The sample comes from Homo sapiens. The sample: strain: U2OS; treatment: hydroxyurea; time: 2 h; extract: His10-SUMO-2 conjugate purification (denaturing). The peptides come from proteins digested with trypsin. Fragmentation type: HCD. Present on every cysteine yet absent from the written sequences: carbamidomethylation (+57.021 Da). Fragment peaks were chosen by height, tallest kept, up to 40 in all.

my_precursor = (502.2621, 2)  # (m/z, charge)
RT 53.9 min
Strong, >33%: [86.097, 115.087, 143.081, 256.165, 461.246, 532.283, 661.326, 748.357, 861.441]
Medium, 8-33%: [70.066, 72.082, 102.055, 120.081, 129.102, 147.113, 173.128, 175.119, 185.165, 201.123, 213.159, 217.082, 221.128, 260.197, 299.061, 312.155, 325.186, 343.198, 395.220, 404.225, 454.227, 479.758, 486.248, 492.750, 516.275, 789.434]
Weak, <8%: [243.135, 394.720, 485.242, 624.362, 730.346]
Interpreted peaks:
175.12 → y1+ +R
404.23 → y4+ +SAA
461.25 → y5+ +G
532.28 → y6+ +A
661.33 → y7+ +E
748.36 → y8+ +S
861.44 → y9+ +L
143.08 → b1+ +(+43.01)-V
256.17 → b2+ +L
343.20 → b3+ +S
730.35 → y8-H2O+
325.19 → b3-H2O+
454.23 → b4-H2O+
115.09 → a1+
173.13 → int LS-CO
201.12 → int LS
217.08 → int SE
72.08 → immonium V
86.10 → immonium L/I
102.06 → immonium E
Peptide candidates: {"(+43.01)-VLSEAGSAAR": 0.99}
Calculated monoisotopic mass: 1002.5094 Da; Error: +0.2 ppm; Source protein: Zinc finger protein Rlf (RLF, Q13129); Protein's organism: Homo sapiens